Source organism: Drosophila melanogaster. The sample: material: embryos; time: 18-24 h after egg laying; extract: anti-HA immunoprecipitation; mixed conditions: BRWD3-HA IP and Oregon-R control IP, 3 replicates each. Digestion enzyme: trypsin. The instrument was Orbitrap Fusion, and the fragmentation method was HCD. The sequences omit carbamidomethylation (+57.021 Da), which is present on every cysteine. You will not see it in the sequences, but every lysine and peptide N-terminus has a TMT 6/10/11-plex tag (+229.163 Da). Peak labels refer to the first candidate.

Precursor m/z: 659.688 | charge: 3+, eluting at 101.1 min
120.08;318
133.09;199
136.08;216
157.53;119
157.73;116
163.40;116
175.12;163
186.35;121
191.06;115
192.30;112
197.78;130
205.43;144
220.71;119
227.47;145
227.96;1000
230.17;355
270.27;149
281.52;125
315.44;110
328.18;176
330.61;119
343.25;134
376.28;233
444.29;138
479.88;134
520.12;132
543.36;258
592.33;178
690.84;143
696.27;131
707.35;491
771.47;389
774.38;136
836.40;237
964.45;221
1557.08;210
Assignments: 120.08 = imm F, 175.12 = y1, 230.17 = tag ion, 328.18 = int(IDV), 444.29 = y4, 543.36 = y5, 592.33 = b4, 707.35 = b5, 771.47 = y7, 836.40 = b6, 964.45 = b7
Match: GFGTDEQEIIDVLVGR
Chance of being right: 99%
Bond coverage: 8 of 15 | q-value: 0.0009